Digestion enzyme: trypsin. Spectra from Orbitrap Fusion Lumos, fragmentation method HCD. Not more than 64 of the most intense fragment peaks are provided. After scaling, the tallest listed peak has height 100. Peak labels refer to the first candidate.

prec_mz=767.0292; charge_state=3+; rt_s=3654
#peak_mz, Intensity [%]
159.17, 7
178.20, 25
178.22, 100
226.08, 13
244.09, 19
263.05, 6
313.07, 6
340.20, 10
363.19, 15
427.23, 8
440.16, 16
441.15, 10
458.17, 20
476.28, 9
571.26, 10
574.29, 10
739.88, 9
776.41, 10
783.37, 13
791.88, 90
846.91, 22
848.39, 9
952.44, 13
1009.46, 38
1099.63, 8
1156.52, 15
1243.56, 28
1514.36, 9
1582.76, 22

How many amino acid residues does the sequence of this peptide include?
It has 19 residues.

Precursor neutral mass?
2298.066 Da, the result of (m/z minus 1.00728) times 3.

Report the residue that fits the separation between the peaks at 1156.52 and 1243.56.
Peak-to-peak difference 87.04; matches serine (S), residue mass 87.03.

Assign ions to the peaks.
y(3) +SEK: 363.19
y(4) +L: 476.28
y(8): 952.44
y(9) +G: 1009.46
y(10) +F: 1156.52
y(11) +S: 1243.56
y(13) +PK[+114.0429]: 1582.76
y(13)^2: 791.88
b(2) +EN: 244.09
b(14)^2: 848.39
y(13)-17^2: 783.37
y(14)-18^2: 846.91
b(2)-18: 226.08
b(4)-18: 458.17
b(5)-18: 571.26
PK[+114.0429] internal: 340.20
PK[+114.0429]S internal: 427.23

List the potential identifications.
ENMTLQPK[+114.0429]SFGSTC[+57.0215]QLSEK [99%]

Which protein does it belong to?
DNA topoisomerase 2-alpha (TOP2A, P11388), residues 379 to 397.